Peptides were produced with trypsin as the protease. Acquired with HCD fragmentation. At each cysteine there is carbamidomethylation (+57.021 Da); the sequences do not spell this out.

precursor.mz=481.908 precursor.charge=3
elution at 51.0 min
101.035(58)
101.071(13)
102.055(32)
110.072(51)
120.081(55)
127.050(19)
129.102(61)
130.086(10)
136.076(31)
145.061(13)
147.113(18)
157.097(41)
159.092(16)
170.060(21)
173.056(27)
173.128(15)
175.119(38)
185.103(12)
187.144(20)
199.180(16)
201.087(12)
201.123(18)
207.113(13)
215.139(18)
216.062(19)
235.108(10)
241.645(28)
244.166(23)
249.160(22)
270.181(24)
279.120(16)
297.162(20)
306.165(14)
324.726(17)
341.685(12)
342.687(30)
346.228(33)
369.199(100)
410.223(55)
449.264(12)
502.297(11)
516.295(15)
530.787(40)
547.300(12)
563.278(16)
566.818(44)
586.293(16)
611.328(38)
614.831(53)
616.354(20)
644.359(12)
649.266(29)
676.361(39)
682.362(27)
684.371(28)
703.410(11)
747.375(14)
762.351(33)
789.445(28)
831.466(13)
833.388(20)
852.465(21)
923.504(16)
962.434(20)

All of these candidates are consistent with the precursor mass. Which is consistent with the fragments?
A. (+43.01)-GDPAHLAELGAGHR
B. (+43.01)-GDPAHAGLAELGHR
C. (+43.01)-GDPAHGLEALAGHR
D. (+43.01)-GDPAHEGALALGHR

B fits best. b and y ions matched to peaks: 8 for A, 18 for B, 8 for C and 10 for D.

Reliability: 0.99
Peak identities: 369.199 y3, 101.035 b1, 410.223 y12^3, 614.831 y12^2, 110.072 imm. H, 530.787 y10^2, 175.119 y1, 611.328 y5, 762.351 b8, 102.055 imm. E, 649.266 b7, 241.645 y4^2, 682.362 y6, 852.465 y8, 297.162 y5-H2O^2, 962.434 b10, 833.388 b9, 216.062 b2, 923.504 y9, 306.165 y5^2, 547.300 internal-PAHAGL, 185.103 y3^2, 341.685 y6^2